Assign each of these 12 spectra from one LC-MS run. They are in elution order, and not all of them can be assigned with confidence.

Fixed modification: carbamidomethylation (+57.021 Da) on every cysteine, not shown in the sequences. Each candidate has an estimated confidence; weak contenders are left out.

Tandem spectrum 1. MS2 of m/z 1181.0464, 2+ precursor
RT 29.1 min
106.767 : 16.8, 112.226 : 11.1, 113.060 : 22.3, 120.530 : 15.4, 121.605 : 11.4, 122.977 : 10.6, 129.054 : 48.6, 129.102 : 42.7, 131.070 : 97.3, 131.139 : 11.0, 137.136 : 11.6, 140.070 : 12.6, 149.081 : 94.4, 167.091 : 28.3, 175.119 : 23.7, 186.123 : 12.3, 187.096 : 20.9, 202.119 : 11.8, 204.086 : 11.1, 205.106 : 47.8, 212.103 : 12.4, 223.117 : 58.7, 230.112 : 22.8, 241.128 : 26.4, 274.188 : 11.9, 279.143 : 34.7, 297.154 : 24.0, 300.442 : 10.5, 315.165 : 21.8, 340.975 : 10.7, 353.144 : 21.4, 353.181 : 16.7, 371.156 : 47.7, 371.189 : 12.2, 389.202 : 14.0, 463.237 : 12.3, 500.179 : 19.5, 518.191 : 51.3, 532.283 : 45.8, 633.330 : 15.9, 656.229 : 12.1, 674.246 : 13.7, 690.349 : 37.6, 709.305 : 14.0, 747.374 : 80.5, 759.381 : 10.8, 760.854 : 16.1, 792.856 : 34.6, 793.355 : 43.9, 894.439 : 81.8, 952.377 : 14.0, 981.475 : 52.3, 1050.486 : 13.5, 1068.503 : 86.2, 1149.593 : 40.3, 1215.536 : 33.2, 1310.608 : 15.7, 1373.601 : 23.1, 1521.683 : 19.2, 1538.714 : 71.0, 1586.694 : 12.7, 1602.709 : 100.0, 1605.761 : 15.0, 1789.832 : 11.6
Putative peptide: TSYSYRQTSAM[Oxidation]SSFGGTGGGSVR selected as M+1
Probability correct: 90%
Calculated monoisotopic mass: 2359.0499 Da
Taxon: Mus musculus
Ions assigned: 175.119 = y1 | 274.188 = y2 | 532.283 = y6 | 633.330 = y7 | 690.349 = y8 | 747.374 = y9 | 792.856 = y17-H2O²⁺ | 793.355 = y17-NH3²⁺ | 894.439 = y10 | 981.475 = y11 | 1050.486 = y12-H2O | 1068.503 = y12 | 1215.536 = y13 | 1373.601 = y15 | 1538.714 = y17-CH4SO | 1602.709 = y17

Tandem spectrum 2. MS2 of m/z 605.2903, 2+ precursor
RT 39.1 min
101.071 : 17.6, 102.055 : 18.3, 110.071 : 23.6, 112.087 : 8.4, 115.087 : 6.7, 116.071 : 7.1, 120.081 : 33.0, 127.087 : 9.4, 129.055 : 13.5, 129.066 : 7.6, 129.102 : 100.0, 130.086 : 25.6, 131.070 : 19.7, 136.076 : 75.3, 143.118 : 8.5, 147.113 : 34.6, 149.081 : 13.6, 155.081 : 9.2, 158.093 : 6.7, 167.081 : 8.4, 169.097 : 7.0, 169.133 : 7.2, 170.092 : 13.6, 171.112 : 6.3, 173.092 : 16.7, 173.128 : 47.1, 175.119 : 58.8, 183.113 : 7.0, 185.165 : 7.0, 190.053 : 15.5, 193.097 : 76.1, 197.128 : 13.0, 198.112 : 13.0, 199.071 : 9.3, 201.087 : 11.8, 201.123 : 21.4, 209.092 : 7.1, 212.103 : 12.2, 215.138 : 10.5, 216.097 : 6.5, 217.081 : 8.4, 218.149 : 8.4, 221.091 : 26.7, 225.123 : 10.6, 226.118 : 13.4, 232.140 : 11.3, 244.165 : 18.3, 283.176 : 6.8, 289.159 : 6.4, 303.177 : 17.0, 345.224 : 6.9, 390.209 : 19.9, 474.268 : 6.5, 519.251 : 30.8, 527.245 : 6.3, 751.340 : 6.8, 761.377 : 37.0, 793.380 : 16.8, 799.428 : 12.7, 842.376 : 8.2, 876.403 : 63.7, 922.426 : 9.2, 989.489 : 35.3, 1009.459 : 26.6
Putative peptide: GYLDK[Glutaryl]ETNR
Probability correct: 90%
Calculated monoisotopic mass: 1208.5673 Da
Taxon: Mus musculus
Ions assigned: 102.055 = imm(E) | 112.087 = imm(R-NH3) | 136.076 = imm(Y) | 158.093 = y1-NH3 | 175.119 = y1 | 193.097 = a2 | 221.091 = b2 | 289.159 = y2 | 390.209 = y3 | 519.251 = y4 | 761.377 = y5 | 876.403 = y6 | 989.489 = y7

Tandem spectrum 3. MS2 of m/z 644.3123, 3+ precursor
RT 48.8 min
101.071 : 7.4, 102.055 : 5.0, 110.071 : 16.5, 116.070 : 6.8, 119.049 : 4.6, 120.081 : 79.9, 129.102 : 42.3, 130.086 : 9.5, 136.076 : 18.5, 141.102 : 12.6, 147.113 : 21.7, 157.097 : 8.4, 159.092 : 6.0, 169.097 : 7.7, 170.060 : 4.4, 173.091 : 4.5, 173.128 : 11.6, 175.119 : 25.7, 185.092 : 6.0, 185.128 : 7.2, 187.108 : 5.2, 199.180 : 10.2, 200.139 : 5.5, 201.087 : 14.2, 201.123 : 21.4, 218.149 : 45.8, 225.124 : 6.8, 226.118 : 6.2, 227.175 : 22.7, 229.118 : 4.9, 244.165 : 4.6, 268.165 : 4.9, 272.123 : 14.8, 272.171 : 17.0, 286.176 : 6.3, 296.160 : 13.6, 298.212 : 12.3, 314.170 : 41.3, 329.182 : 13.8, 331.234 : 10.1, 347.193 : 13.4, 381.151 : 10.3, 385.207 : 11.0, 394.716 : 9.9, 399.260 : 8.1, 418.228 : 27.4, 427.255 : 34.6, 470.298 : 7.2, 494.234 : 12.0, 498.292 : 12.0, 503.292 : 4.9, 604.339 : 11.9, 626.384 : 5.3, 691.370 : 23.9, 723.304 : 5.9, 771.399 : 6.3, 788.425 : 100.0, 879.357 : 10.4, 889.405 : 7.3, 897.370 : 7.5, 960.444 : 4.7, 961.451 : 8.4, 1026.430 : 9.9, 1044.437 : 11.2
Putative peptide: DQHLNN[Deamidated]SSFVPSTSLQR
Probability correct: 55%
Could also be: DQHLN[Deamidated]NSSFVPSTSLQR (40%)
Localization is not certain.
Taxon: Mus musculus
Ions assigned (best match): 101.071 = imm(Q) | 110.071 = imm(H) | 120.081 = imm(F) | 175.119 = y1 | 329.182 = internal SLQ | 381.151 = b3 | 385.207 = internal VPST | 394.716 = y7²⁺ | 494.234 = b4 | 503.292 = y4 | 604.339 = y5 | 691.370 = y6 | 723.304 = b6 | 771.399 = y7-NH3 | 788.425 = y7 | 879.357 = b8-H2O | 897.370 = b8 | 1026.430 = b9-H2O | 1044.437 = b9

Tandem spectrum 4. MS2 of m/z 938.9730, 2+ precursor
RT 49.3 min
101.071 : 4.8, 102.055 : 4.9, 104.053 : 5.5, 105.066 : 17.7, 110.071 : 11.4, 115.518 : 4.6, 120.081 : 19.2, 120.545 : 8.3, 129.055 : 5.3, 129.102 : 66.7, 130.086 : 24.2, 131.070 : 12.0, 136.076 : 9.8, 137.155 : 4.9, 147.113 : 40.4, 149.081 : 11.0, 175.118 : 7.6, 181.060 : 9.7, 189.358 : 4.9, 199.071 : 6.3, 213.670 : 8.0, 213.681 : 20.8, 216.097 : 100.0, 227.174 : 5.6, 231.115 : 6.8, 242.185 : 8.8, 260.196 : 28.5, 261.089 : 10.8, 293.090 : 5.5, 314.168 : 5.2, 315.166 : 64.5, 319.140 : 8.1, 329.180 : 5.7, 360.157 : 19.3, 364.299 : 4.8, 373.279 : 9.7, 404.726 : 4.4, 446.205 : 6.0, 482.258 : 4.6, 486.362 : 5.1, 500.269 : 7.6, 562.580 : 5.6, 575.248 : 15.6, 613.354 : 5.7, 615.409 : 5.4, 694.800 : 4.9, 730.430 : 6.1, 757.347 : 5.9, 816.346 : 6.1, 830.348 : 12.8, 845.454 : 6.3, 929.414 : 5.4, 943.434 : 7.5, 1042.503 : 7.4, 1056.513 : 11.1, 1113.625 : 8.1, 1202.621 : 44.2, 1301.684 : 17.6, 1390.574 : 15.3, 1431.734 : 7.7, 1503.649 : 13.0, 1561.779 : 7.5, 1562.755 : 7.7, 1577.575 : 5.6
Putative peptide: SQVMEVGGDKDDEIILK selected as M+1
Probability correct: 99%
Calculated monoisotopic mass: 1874.9295 Da
Taxon: Mus musculus
Ions assigned: 101.071 = imm(Q) | 102.055 = imm(E) | 104.053 = imm(M) | 129.102 = y1-H2O | 130.086 = y1-NH3 | 147.113 = y1 | 199.071 = b2-NH3 | 216.097 = b2 | 227.174 = internal II | 231.115 = internal VM | 242.185 = y2-H2O | 260.196 = y2 | 261.089 = internal ME | 315.166 = b3 | 360.157 = internal VME | 373.279 = y3 | 446.205 = b4 | 486.362 = y4 | 575.248 = b5 | 615.409 = y5 | 730.430 = y6 | 845.454 = y7 | 1202.621 = y11 | 1301.684 = y12 | 1390.574 = b13 | 1503.649 = b14 | 1561.779 = y14

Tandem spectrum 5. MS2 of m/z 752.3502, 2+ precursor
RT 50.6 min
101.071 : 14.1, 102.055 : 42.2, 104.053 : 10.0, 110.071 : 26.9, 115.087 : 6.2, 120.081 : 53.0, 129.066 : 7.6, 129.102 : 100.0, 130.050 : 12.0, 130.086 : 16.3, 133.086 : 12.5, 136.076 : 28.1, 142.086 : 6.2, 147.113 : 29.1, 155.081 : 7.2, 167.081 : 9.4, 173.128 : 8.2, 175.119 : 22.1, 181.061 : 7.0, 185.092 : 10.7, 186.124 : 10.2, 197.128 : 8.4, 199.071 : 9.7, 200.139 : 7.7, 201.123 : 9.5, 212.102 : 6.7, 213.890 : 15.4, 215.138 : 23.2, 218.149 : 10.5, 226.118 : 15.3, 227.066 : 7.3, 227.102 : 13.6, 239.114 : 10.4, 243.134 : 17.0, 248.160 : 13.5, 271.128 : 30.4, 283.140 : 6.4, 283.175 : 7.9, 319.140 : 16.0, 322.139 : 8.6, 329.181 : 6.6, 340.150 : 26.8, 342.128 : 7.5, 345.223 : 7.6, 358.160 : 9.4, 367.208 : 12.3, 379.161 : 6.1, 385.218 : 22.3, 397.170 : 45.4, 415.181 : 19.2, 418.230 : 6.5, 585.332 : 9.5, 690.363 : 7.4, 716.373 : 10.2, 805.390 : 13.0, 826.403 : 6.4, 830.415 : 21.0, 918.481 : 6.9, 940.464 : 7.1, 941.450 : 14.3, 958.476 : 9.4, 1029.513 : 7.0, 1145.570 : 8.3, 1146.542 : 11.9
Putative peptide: [Formyl]-LESGMQNMSIHTK
Probability correct: 90%
Calculated monoisotopic mass: 1502.6857 Da
Taxon: Mus musculus
Ions assigned: 101.071 = imm(Q) | 102.055 = imm(E) | 104.053 = imm(M) | 110.071 = imm(H) | 129.102 = y1-H2O | 130.086 = y1-NH3 | 142.086 = b1 | 147.113 = y1 | 243.134 = a2 | 248.160 = y2 | 271.128 = b2 | 340.150 = b3-H2O | 358.160 = b3 | 367.208 = y3-H2O | 385.218 = y3 | 397.170 = b4-H2O | 415.181 = b4 | 585.332 = y5 | 716.373 = y6 | 830.415 = y7 | 940.464 = y8-H2O | 941.450 = y8-NH3 | 958.476 = y8 | 1146.542 = y10

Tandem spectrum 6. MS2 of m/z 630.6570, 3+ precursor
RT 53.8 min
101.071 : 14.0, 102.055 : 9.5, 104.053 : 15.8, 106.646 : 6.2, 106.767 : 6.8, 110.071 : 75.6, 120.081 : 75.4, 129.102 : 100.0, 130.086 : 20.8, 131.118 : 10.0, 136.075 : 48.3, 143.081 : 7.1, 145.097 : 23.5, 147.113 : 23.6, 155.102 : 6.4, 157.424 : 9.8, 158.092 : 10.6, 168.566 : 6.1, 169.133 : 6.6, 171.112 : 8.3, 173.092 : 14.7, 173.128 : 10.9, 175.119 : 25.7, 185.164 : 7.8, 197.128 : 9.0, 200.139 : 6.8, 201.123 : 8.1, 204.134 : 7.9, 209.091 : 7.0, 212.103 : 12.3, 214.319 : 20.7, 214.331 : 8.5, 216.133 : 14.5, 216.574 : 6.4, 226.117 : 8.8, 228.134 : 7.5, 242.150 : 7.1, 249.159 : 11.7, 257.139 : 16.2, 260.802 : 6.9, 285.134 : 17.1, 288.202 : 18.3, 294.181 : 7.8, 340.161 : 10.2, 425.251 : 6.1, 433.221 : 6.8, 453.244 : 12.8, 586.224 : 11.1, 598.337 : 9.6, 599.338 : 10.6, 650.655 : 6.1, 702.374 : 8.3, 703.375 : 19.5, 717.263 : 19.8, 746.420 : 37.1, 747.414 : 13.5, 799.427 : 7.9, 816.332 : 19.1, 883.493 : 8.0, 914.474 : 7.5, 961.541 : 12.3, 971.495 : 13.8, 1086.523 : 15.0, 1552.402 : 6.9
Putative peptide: HFGEN[Deamidated]MVISKPQNLFK
Probability correct: 95%
Calculated monoisotopic mass: 1888.9506 Da
Taxon: Mus musculus
Ions assigned: 101.071 = imm(Q) | 102.055 = imm(E) | 104.053 = imm(M) | 110.071 = imm(H) | 120.081 = imm(F) | 129.102 = y1-H2O | 130.086 = y1-NH3 | 147.113 = y1 | 204.134 = y3²⁺ | 257.139 = a2 | 285.134 = b2 | 294.181 = y2 | 340.161 = internal PQN | 453.244 = internal PQNL | 586.224 = b5 | 717.263 = b6 | 746.420 = y6 | 816.332 = b7 | 961.541 = y8

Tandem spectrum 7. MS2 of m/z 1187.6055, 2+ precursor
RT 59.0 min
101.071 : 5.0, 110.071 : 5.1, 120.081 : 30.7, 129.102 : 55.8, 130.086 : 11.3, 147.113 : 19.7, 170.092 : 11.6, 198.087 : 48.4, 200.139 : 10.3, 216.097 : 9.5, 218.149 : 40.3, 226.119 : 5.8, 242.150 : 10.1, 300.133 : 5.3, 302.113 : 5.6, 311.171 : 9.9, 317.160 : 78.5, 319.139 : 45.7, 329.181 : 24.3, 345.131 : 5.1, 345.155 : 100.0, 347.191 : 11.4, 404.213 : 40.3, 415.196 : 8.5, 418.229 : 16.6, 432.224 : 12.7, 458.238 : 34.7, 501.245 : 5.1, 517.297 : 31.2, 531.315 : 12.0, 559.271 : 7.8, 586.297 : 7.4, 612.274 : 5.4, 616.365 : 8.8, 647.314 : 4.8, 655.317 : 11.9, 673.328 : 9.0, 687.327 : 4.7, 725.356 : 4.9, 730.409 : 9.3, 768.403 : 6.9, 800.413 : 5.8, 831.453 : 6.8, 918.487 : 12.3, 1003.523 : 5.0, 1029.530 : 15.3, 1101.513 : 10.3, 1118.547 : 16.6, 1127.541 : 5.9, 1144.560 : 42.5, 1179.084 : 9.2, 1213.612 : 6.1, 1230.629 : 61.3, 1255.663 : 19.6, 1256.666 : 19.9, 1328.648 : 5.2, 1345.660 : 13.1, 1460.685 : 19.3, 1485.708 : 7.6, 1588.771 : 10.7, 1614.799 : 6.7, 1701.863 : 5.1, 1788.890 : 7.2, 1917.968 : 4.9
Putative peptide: [Delta:H(2)C(2)]-NGFIQSLKDDPSQSTNVLGEAK
Probability correct: 85%
Could also be: something unlisted (15%)
Calculated monoisotopic mass: 2373.1812 Da
Taxon: Staphylococcus aureus
Ions assigned: 101.071 = imm(Q) | 120.081 = imm(F) | 129.102 = y1-H2O | 130.086 = y1-NH3 | 147.113 = y1 | 170.092 = a2 | 198.087 = b2 | 200.139 = y2-H2O | 216.097 = internal QS | 218.149 = y2 | 242.150 = internal IQ | 317.160 = a3 | 329.181 = y3-H2O | 345.155 = b3 | 347.191 = y3 | 404.213 = y4 | 458.238 = b4 | 517.297 = y5 | 586.297 = b5 | 616.365 = y6 | 655.317 = b6-H2O | 673.328 = b6 | 730.409 = y7 | 768.403 = b7-H2O | 831.453 = y8 | 918.487 = y9 | 1029.530 = b9 | 1127.541 = b10-NH3 | 1144.560 = b10 | 1179.084 = precursor-NH3²⁺ | 1213.612 = y12-NH3 | 1230.629 = y12 | 1328.648 = b12 | 1345.660 = y13 | 1460.685 = y14 | 1588.771 = y15 | 1701.863 = y16 | 1788.890 = y17

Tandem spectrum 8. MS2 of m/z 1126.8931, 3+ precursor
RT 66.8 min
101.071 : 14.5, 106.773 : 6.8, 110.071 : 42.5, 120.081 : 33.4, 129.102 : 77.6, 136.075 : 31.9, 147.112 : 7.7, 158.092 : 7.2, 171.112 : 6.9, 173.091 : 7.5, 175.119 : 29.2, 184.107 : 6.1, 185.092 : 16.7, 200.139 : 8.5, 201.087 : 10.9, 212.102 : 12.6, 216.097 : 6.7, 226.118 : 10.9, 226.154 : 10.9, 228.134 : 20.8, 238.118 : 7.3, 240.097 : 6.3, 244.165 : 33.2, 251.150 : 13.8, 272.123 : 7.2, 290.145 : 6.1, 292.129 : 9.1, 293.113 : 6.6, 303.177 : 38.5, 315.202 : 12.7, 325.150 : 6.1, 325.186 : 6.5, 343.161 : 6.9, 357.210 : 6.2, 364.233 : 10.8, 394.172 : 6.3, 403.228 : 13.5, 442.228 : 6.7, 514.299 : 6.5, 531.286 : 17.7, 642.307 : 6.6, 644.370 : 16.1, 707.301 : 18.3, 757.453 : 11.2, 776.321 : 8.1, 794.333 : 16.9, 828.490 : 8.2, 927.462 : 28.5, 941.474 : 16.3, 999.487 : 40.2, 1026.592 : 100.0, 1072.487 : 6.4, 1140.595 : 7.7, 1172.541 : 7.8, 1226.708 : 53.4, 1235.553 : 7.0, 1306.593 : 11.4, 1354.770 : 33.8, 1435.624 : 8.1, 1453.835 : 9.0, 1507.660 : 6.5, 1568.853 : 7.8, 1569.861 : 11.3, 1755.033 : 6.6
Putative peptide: M[Oxidation]KGSASESPSASVAEATTTDVQVTPTALLQLDR selected as M+1
Probability correct: 99%
Calculated monoisotopic mass: 3376.6668 Da
Taxon: Mus musculus
Ions assigned: 101.071 = imm(Q) | 158.092 = y1-NH3 | 175.119 = y1 | 216.097 = internal GSA | 272.123 = internal SPS | 290.145 = y2 | 343.161 = internal DVQ | 403.228 = y3 | 442.228 = internal DVQV | 531.286 = y4 | 644.370 = y5 | 707.301 = b7 | 757.453 = y6 | 776.321 = b8-H2O | 794.333 = b8 | 828.490 = y7 | 1026.592 = y9 | 1072.487 = b12-CH4SO | 1226.708 = y11 | 1235.553 = b13 | 1306.593 = b14 | 1354.770 = y12 | 1435.624 = b15 | 1453.835 = y13 | 1568.853 = y14 | 1569.861 = y14+i

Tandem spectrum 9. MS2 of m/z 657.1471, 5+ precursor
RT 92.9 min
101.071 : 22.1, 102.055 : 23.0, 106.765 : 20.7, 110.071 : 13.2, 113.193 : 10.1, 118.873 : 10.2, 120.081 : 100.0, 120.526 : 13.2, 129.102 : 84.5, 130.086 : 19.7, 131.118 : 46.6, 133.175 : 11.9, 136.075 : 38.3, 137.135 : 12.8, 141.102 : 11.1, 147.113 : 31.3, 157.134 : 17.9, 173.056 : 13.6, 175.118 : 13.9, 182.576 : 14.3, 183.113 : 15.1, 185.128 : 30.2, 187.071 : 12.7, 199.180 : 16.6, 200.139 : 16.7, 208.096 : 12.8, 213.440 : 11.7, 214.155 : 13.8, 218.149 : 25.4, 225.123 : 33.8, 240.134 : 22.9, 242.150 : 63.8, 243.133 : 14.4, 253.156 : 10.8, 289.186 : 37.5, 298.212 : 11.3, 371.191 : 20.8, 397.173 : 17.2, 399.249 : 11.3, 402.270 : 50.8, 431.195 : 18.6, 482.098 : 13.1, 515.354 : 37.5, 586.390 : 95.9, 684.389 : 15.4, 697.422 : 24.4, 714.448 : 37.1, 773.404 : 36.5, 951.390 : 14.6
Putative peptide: IQEGVGN[Deamidated]GNVLFHSFVHKTEEELQAILAAK selected as M+2
Probability correct: 65%
Could also be: IQEGVGNGN[Deamidated]VLFHSFVHKTEEELQAILAAK selected as M+2 (15%); IQEGVGNGNVLFHSFVHKTEEELQAILAAK selected as M+3 (10%)
Either deamidation, or the instrument picked a heavier isotope.
Taxon: Mus musculus
Ions assigned (best match): 101.071 = imm(Q) | 102.055 = imm(E) | 110.071 = imm(H) | 120.081 = imm(F) | 129.102 = y1-H2O | 130.086 = y1-NH3 | 147.113 = y1 | 157.134 = internal AI-CO | 173.056 = internal GN[Deamidated] | 185.128 = internal AI | 187.071 = internal EG | 200.139 = y2-H2O | 214.155 = a2 | 218.149 = y2 | 225.123 = b2-NH3 | 242.150 = b2 | 243.133 = internal EL | 289.186 = y3 | 298.212 = internal AIL | 371.191 = b3 | 402.270 = y4 | 515.354 = y5 | 586.390 = y6 | 697.422 = y7-NH3 | 714.448 = y7

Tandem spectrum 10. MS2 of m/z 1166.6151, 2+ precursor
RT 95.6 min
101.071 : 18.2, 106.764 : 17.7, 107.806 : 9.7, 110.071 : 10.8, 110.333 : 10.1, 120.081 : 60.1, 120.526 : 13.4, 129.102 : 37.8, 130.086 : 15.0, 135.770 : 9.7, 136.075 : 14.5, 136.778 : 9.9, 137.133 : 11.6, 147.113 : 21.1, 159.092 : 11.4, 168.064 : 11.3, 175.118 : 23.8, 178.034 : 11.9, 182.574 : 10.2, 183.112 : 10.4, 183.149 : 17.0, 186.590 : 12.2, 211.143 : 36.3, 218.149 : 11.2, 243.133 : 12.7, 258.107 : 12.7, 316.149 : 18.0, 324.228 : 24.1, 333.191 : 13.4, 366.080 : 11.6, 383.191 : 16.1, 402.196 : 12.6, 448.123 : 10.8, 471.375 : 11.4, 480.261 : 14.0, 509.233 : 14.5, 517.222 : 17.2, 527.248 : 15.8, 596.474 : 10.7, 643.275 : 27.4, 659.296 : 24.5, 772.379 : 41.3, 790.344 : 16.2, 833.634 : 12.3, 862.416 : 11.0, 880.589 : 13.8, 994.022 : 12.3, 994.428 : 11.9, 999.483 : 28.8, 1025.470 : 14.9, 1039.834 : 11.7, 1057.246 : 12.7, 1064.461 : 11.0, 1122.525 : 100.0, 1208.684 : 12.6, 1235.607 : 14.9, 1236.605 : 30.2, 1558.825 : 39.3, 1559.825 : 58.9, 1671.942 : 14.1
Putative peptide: AALDSSNLPLLLPGVEMEFWK selected as M+2
Probability correct: 90%
Calculated monoisotopic mass: 2329.2028 Da
Taxon: Mus musculus
Ions assigned: 120.081 = imm(F) | 129.102 = y1-H2O | 130.086 = y1-NH3 | 147.113 = y1 | 159.092 = imm(W) | 316.149 = internal LDS | 324.228 = internal LPL | 333.191 = y2 | 383.191 = internal PGVE | 402.196 = internal SSNL | 480.261 = y3 | 527.248 = b6-H2O | 643.275 = internal PGVEME | 659.296 = b7 | 772.379 = b8 | 1025.470 = y8 | 1122.525 = y9 | 1208.684 = b12 | 1235.607 = y10 | 1236.605 = y10+i | 1558.825 = y13 | 1559.825 = y13+i

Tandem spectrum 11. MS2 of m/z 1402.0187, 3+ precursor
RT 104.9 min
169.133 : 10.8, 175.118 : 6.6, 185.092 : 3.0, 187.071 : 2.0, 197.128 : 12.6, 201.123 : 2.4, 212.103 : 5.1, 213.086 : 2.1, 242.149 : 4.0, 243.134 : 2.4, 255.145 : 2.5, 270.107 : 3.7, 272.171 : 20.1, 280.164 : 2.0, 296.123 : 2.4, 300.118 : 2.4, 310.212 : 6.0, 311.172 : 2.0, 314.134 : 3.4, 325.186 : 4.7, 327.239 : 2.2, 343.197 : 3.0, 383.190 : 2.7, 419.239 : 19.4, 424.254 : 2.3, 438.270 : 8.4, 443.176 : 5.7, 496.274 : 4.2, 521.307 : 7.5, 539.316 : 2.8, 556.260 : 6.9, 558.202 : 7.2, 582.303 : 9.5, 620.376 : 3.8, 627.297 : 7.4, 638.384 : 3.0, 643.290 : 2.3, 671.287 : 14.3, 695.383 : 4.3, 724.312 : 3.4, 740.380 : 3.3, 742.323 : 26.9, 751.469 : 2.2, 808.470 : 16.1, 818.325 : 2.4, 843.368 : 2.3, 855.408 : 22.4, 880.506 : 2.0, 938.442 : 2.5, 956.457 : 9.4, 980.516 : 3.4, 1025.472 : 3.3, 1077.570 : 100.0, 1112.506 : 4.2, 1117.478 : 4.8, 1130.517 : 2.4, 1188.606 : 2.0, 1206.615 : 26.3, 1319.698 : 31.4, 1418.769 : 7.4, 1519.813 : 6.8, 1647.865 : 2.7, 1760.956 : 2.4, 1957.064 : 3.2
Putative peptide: DPSEELALTSSPN[Deamidated]FSQEDLGEPVLQTVLEPGDLLYFPR
Probability correct: 45%
Could also be: DPSEELALTSSPNFSQEDLGEPVLQTVLEPGDLLYFPR selected as M+1 (35%); DPSEELALTSSPNFSQ[Deamidated]EDLGEPVLQTVLEPGDLLYFPR (10%)
Either deamidation, or the instrument picked a heavier isotope.
Taxon: Mus musculus
Ions assigned (best match): 169.133 = internal PV-CO | 175.118 = y1 | 185.092 = a2 | 187.071 = internal GE | 197.128 = internal PV | 201.123 = internal TV | 213.086 = b2 | 242.149 = internal LQ | 243.134 = internal EL | 255.145 = y2-NH3 | 270.107 = internal PGD | 272.171 = y2 | 296.123 = internal PSE-H2O | 300.118 = b3 | 310.212 = internal PVL | 314.134 = internal PSE | 325.186 = internal LQT-H2O | 343.197 = internal LQT | 383.190 = internal GEPV | 419.239 = y3 | 438.270 = internal PVLQ | 443.176 = internal PSEE | 496.274 = internal PGDLL | 539.316 = internal PVLQT | 556.260 = internal PSEEL | 558.202 = b5 | 582.303 = y4 | 627.297 = internal PSEELA | 638.384 = internal PVLQTV | 643.290 = a6 | 671.287 = b6 | 695.383 = y5 | 724.312 = b7-H2O | 742.323 = b7 | 808.470 = y6 | 855.408 = b8 | 938.442 = b9-H2O | 956.457 = b9 | 980.516 = y8 | 1025.472 = b10-H2O | 1077.570 = y9 | 1112.506 = b11-H2O | 1130.517 = b11 | 1188.606 = y10-H2O | 1206.615 = y10 | 1319.698 = y11 | 1418.769 = y12 | 1519.813 = y13 | 1647.865 = y14 | 1760.956 = y15 | 1957.064 = y17

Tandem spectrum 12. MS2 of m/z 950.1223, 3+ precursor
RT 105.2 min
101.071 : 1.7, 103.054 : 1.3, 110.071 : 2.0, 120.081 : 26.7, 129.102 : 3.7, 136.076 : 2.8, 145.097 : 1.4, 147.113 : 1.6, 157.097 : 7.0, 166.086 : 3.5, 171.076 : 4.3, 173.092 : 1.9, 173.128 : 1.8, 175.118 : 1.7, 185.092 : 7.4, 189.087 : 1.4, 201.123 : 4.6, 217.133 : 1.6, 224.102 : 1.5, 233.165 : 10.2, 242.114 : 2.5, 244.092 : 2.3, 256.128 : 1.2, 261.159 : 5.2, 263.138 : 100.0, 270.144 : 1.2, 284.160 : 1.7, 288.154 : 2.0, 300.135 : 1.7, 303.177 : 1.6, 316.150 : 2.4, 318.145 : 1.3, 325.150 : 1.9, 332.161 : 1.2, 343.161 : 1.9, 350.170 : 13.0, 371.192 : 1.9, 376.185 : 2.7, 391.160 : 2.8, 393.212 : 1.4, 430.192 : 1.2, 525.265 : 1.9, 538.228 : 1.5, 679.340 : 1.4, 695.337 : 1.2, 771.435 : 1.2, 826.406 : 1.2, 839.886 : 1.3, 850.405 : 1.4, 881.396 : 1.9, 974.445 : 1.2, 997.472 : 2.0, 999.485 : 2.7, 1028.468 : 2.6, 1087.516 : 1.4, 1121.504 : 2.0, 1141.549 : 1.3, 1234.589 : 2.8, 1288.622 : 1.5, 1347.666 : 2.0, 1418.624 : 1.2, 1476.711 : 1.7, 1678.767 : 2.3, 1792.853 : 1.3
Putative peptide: LFDQFFGEHLLESDLFSTATSLSPF
Probability correct: 90%
Calculated monoisotopic mass: 2847.3643 Da
Taxon: Mus musculus
Ions assigned: 101.071 = imm(Q) | 110.071 = imm(H) | 120.081 = imm(F) | 145.097 = internal TA-CO | 157.097 = internal SP-CO | 166.086 = y1 | 171.076 = internal ST-H2O | 173.092 = internal TA | 173.128 = internal SL-CO | 185.092 = internal SP | 189.087 = internal ST | 201.123 = internal SL | 233.165 = a2 | 244.092 = internal DQ | 261.159 = b2 | 263.138 = y2 | 270.144 = internal SLS-H2O | 288.154 = internal SLS | 316.150 = internal SDL | 332.161 = y3-H2O | 350.170 = y3 | 376.185 = b3 | 391.160 = internal FDQ | 538.228 = internal FDQF | 839.886 = b14²⁺ | 1121.504 = b9 | 1234.589 = b10 | 1347.666 = b11 | 1476.711 = b12 | 1678.767 = b14

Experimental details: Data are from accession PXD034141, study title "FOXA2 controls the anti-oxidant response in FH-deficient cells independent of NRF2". The sample originates from Mus musculus. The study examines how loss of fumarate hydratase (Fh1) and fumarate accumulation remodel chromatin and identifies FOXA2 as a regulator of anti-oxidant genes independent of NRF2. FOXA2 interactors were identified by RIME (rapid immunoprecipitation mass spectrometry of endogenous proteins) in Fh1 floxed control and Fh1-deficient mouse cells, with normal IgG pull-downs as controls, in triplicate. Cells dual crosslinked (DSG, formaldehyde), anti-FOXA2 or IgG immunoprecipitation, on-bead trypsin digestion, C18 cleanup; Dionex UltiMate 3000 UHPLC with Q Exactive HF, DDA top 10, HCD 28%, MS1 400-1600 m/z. Conditions of this sample: strain: Fh1-/- clone 1 cell line; material: cells; genotype: Fh1 knockout; time: 48 hours culture; extract: RIME immunoprecipitation, on-bead tryptic digest. Proteolysis: trypsin. Setup: Q Exactive HF, HCD.